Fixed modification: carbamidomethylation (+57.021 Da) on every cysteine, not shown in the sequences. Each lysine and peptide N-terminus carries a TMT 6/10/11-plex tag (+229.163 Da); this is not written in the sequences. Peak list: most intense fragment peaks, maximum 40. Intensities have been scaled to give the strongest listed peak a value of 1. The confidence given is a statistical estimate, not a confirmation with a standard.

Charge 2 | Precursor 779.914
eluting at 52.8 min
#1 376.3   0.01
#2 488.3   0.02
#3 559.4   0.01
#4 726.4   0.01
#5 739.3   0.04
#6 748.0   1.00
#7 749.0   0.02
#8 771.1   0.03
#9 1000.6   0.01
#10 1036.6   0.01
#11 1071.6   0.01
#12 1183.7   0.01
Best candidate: EEAYNSLM[Oxidation]K
P(correct): 0.90
Next best: none found
Modifications: oxidation on M8
Share of listed intensity explained: 7%
Backbone bonds with an ion: 4 of 8
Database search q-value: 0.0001
Source protein: Leucine-rich PPR motif-containing protein, mitochondrial (LRPPRC, P42704)
Species: Homo sapiens
Order not fixed by the main ion series: E1-E2, Y4-L7
Fragment ions: precursor-H2O(2+) (771.1), b2 (488.3), b3 (559.4), y1 (376.3), b7 (1036.6)

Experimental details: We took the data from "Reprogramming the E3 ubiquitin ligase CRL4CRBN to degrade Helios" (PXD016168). Organism(s): Homo sapiens. Sample conditions: run type: fraction series; strain: Jurkat; material: cells; health: T-cell acute lymphoblastic leukemia cell line; time: 4 hours; tmt channels: vehicle (DMSO) x3, ALV1 1 µM, ALV2 1 µM; fraction: 19. Digested with trypsin. Acquired on Orbitrap Fusion Lumos with CID. The fragment scans are low resolution (about ±0.5 m/z).